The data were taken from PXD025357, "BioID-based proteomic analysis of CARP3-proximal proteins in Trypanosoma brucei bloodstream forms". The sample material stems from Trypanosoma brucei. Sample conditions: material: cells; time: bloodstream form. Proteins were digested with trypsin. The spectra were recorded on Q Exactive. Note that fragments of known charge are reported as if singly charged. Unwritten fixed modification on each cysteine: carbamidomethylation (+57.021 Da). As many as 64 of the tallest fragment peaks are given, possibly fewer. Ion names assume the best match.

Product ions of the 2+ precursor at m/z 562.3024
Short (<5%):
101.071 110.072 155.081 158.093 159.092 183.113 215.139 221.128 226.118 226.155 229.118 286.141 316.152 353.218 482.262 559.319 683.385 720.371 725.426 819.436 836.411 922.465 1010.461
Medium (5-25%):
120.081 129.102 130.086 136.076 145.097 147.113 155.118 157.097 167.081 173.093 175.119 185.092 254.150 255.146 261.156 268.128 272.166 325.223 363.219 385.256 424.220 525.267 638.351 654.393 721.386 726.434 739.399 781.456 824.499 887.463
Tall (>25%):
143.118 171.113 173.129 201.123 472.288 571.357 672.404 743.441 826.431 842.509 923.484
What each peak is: y1-H2O = 129.10; y1-NH3 = 130.09; Imm-Y = 136.08; y1 = 147.11; a2 = 173.13; b2-H2O = 183.11; b2 = 201.12; y2 = 261.16; int. PST-H2O = 268.13; int. PST = 286.14; y3 = 424.22; y4 = 525.27; y5 = 638.35; y6-H2O = 721.39; y6 = 739.40; y7 = 826.43; y8 = 923.48
Candidate: LSPSTLTYNK [0.99]
Modifications: none | Chemical formula: C50H82N12O17 | Precursor mass error: -1.6 ppm | Backbone bonds with an ion: 8 of 9 | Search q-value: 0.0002 | Protein: Prolyl endopeptidase (Tb10.6k15.2520, Q38AG2) | Location: 274-283 | Taxon: Trypanosoma brucei | Neutral mass: 1122.590 Da | Order taken from the database: L1-S2